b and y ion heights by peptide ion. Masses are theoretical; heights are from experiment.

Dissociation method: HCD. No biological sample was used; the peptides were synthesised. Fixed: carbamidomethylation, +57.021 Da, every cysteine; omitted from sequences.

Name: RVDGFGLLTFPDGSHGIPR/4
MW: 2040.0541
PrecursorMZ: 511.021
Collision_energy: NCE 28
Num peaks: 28
175.119 14 y1
272.172 55 y2
290.172 16 y5++
312.495 35 y9+++
316.661 26 b6++
361.517 41 y10+++
362.198 68 y7++
371.204 19 b3
373.203 37 b7++
419.712 34 y8++
428.225 34 b4
429.745 13 b8++
432.895 18 y12+++
442.277 47 y4
468.238 999 y9++
480.269 53 b9++
541.773 348 y10++
575.294 48 b5
592.296 315 y11++
632.315 420 b6
648.838 153 y12++
666.368 31 y6
723.390 45 y7
745.399 470 b7
838.417 28 y8
858.483 87 b8
935.469 165 y9
959.531 30 b9

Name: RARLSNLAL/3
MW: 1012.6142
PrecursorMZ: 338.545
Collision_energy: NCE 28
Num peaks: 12
132.102 222 y1
192.627 10 b3++
203.139 26 y2
228.146 3 b2
249.169 5 b4++
292.685 22 b5++
349.706 999 b6++
384.247 20 b3
406.248 447 b7++
441.767 201 b8++
698.406 40 b6
811.490 23 b7

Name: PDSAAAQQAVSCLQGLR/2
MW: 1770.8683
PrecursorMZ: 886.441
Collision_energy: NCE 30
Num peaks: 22
175.119 404 y1
213.087 435 b2
300.119 541 b3
345.224 374 y3
371.156 526 b4
442.193 623 b5
473.283 188 y4
513.230 460 b6
586.367 139 y5
630.330 106 y11++
641.289 307 b7
746.398 274 y6
769.348 214 b8
833.430 999 y7
840.385 367 b9
932.498 731 y8
939.453 100 b10
1003.535 988 y9
1131.594 912 y10
1259.652 805 y11
1330.690 800 y12
1401.727 447 y13

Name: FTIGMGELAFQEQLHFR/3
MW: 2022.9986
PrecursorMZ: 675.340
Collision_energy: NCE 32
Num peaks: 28
175.119 234 y1
230.127 27 y3++
249.123 621 b2
322.187 368 y2
419.229 75 b4
459.246 582 y3
479.249 66 y7++
552.783 208 y8++
572.330 287 y4
588.301 256 y9++
644.844 317 y10++
700.389 415 y5
709.365 130 y11++
736.333 44 b7
737.875 516 y12++
803.396 238 y13++
829.432 619 y6
831.906 938 y14++
849.417 31 b8
888.448 378 y15++
938.972 51 y16++
957.490 730 y7
1104.558 999 y8
1175.596 914 y9
1288.680 288 y10
1417.722 61 y11
1474.744 124 y12
1662.806 33 y14

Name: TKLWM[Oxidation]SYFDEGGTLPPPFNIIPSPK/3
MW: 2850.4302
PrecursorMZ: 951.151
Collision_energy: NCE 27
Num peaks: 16
230.150 49 b2
244.166 83 y2
428.250 86 y4
541.334 41 y5
555.321 120 y10++
603.848 999 y11++
660.390 47 y12++
766.840 103 b13++
926.444 87 b7
1012.583 69 y9
1109.635 231 y10
1188.539 48 b9
1206.688 987 y11
1304.643 42 b23++
1375.699 37 y24++
1645.757 73 b14

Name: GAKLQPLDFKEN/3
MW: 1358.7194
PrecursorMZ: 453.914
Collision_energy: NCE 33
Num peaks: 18
129.066 70 b2
133.061 52 y1
249.655 116 b5++
257.161 71 b3
262.103 32 y2
269.137 10 y4++
298.182 107 b6++
370.245 240 b4
390.198 272 y3
431.719 100 y7++
498.303 999 b5
537.267 206 y4
595.356 113 b6
616.338 6 y10++
652.294 394 y5
708.440 7 b7
765.378 64 y6
862.430 36 y7

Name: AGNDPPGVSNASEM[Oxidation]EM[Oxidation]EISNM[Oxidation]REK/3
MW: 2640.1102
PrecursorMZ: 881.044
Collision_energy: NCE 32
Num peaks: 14
129.066 198 b2
243.109 676 b3
358.136 999 b4
447.229 124 y7++
455.188 207 b5
693.335 132 y5
708.331 487 b8
780.367 505 y6
893.451 171 y7
967.400 344 y16++
1022.494 229 y8
1045.445 298 y18++
1093.972 553 y19++
1142.498 653 y20++

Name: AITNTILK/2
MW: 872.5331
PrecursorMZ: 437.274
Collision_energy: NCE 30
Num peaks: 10
147.113 99 y1
185.128 200 b2
260.197 140 y2
286.176 12 b3
373.281 57 y3
401.755 7 y7++
474.329 60 y4
588.372 93 y5
689.419 999 y6
802.503 38 y7